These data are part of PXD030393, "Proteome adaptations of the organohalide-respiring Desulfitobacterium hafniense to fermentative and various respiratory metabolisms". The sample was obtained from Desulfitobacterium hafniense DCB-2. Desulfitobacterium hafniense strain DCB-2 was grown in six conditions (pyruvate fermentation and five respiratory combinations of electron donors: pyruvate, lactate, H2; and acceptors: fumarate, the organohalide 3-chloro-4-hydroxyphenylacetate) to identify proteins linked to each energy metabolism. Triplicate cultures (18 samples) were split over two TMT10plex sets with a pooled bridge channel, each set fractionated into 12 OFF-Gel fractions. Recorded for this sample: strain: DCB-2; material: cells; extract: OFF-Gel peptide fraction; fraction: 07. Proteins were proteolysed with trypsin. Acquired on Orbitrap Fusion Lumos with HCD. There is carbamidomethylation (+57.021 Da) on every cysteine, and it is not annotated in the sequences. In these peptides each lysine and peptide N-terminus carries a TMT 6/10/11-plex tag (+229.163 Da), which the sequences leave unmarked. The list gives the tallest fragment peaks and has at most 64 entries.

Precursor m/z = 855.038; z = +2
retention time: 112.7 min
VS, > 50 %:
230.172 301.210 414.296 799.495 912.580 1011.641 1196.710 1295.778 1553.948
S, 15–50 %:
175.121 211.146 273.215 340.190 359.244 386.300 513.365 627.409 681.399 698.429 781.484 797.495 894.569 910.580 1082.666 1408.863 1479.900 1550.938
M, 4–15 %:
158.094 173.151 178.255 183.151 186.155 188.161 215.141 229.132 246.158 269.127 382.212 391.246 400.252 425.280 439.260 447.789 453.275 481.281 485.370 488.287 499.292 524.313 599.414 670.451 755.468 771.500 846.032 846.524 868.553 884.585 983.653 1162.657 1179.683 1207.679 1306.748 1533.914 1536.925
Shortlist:
1. ALVNATLVPLEIAR 99%
Modifications: only the fixed ones | Chemical formula: C75[13C]4H138N19[15N]O21 | Theoretical neutral mass: 1708.0450 Da | Matched intensity: 82% | Bonds covered: 11 of 13 | Protein: Formiminotransferase-cyclodeaminase (Dhaf_0556, B8FUX7) | Position in protein: 109-122 | Organism: Desulfitobacterium hafniense | Measured neutral mass: 1708.061 Da | Order taken from the database: A5-T6, P9-L10
Annotation:
m/z 301.21: b1
m/z 414.30: b2
m/z 1196.71: y11
m/z 230.17: intact tag
m/z 1011.64: b8
m/z 1295.78: y12
m/z 799.50: b6
m/z 912.58: b7
m/z 513.37: b3
m/z 340.19: int PLE
m/z 627.41: b4
m/z 273.22: a1
m/z 1408.86: y13
m/z 698.43: y6
m/z 175.12: y1
m/z 1082.67: y10
m/z 386.30: a2
m/z 359.24: y3
m/z 781.48: b6-H2O
m/z 681.40: y6-NH3
m/z 910.58: y8
m/z 894.57: b7-H2O
m/z 797.50: y7
m/z 211.15: int PL
m/z 183.15: int PL-CO
m/z 453.28: int PLEI
m/z 1179.68: y11-NH3
m/z 485.37: a3
m/z 846.52: p-NH3++
m/z 229.13: y2-NH3
m/z 884.59: a7
m/z 246.16: y2
m/z 158.09: y1-NH3
m/z 524.31: int PLEIA
m/z 771.50: a6
m/z 488.29: y4
m/z 215.14: int TL
m/z 599.41: a4
m/z 439.26: int VPLE
m/z 846.03: p-H2O++
m/z 983.65: a8